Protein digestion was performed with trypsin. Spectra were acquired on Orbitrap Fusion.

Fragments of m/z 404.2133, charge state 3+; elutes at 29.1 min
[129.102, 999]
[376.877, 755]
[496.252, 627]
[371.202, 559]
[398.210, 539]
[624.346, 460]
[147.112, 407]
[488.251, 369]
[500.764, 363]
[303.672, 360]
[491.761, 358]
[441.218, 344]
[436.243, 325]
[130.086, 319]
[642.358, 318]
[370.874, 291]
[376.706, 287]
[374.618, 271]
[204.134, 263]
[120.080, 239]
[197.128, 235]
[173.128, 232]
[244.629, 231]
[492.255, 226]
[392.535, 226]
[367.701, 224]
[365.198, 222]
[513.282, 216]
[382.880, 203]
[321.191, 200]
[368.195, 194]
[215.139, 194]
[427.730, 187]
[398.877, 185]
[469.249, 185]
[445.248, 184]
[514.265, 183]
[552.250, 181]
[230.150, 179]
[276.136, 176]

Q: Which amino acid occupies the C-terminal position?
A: K, lysine.

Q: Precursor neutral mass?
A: 1209.618 Da, found by subtracting 1.00728 from the m/z and multiplying the difference by 3.

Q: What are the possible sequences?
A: ELRDKQFM(ox)K
Conf.: confident

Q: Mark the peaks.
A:
120.080: immonium F
129.102: y1-H2O
130.086: y1-NH3
147.112: y1
215.139: a2
230.150: y2-CH4SO
276.136: y2-H2O
376.706: b6-H2O^2
382.880: precursor-CH4SO^3
398.210: precursor-H2O^3
441.218: y3
496.252: b4-H2O
514.265: b4
552.250: y4-NH3
624.346: b5-H2O
642.358: b5

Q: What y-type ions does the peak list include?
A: y1 and y3.